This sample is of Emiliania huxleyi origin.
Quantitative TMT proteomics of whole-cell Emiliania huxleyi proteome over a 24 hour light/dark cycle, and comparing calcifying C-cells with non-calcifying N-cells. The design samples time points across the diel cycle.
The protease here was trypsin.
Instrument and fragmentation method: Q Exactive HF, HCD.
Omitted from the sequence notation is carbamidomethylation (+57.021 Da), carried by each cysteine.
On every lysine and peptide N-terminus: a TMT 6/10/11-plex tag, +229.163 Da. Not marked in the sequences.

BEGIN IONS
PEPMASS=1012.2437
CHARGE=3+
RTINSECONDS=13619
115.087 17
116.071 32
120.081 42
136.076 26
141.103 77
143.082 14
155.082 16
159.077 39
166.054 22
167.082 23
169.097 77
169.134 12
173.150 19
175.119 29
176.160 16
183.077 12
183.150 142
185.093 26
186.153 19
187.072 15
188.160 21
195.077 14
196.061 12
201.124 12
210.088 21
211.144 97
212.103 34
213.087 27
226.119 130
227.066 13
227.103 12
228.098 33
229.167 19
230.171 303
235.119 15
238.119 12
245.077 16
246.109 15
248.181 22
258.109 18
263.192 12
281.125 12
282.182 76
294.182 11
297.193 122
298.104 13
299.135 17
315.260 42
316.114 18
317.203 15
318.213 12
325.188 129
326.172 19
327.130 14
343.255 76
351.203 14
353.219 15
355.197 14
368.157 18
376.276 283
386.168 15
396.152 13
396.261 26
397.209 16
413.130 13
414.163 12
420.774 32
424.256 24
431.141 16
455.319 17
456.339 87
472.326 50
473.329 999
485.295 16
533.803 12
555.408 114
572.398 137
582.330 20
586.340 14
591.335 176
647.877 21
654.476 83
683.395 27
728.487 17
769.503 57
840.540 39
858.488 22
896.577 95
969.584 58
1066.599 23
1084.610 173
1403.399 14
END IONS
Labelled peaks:
| m/z | ion |
|---|---|
| 376.276 | y1 +K |
| 473.329 | y2 +P |
| 572.398 | y3 +V |
| 728.487 | y5 +GV |
| 896.577 | y7 +PA |
| 343.255 | b1 +I |
| 456.339 | b2 +I |
| 555.408 | b3 +V |
| 654.476 | b4 +V |
| 769.503 | b5 +D |
| 840.540 | b6 +A |
| 969.584 | b7 +E |
| 1084.610 | b8 +D |
| 455.319 | y2-H2O |
| 1066.599 | b8-H2O |
| 315.260 | a1 |
| 115.087 | AA-CO internal |
| 141.103 | PA-CO internal |
| 143.082 | AA internal |
| 159.077 | AS internal |
| 169.097 | PA internal |
| 183.150 | PL-CO internal |
| 185.093 | DP-CO internal |
| 187.072 | DA internal |
| 211.144 | PL internal |
| 213.087 | DP internal |
| 226.119 | PAG internal |
| 227.066 | ED-H2O internal |
| 228.098 | SAS-H2O internal |
| 245.077 | ED internal |
| 246.109 | SAS internal |
| 258.109 | AAD internal |
| 282.182 | PLA internal |
| 298.104 | DAE-H2O internal |
| 316.114 | DAE internal |
| 325.188 | PAGV internal |
| 326.172 | DPL internal |
| 353.219 | PLAA internal |
| 397.209 | DPLA internal |
| 424.256 | PAGVV internal |
| 431.141 | DAED internal |
| 230.171 | cleaved tag |
Proposed peptide: IIVVDAEDPLAASASSAADLPAGVVPK
ID confidence: 0.99
Competing matches: none found
Theoretical neutral mass: 3033.7004 Da
Cleavages seen: 13 of 26
Residues the ladder does not order: P9-L20, P21-A22, G23-V24